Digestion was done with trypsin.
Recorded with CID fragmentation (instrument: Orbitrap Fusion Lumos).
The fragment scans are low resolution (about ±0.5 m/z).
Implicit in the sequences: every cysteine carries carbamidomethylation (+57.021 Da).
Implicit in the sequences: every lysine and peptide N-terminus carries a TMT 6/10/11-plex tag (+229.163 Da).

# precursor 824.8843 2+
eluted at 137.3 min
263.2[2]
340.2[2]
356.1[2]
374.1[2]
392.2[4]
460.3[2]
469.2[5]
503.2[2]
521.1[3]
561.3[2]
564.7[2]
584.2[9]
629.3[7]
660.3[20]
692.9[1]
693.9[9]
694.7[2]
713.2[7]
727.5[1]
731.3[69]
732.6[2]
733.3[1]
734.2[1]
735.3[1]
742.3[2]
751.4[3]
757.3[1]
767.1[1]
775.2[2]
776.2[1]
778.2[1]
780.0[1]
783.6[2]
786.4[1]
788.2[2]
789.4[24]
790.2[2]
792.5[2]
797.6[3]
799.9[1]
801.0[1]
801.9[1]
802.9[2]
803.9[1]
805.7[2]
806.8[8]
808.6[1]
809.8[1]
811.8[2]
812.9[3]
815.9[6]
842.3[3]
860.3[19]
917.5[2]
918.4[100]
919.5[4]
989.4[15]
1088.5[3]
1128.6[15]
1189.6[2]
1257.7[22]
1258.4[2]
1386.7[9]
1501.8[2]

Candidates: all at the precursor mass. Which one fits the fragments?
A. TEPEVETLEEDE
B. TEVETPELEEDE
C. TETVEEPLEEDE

Final answer: C, TETVEEPLEEDE.

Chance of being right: 0.99
Labelled peaks: 263.2 is y2, 374.1 is y3-H2O, 392.2 is y3, 460.3 is b2, 521.1 is y4, 561.3 is b3, 660.3 is b4, 713.2 is y6-H2O, 731.3 is y6, 789.4 is b5, 790.2 is b5 13C, 815.9 is precursor-H2O++, 842.3 is y7-H2O, 860.3 is y7, 918.4 is b6, 919.5 is b6 13C, 989.4 is y8, 1088.5 is y9, 1128.6 is b8, 1189.6 is y10, 1257.7 is b9, 1386.7 is b10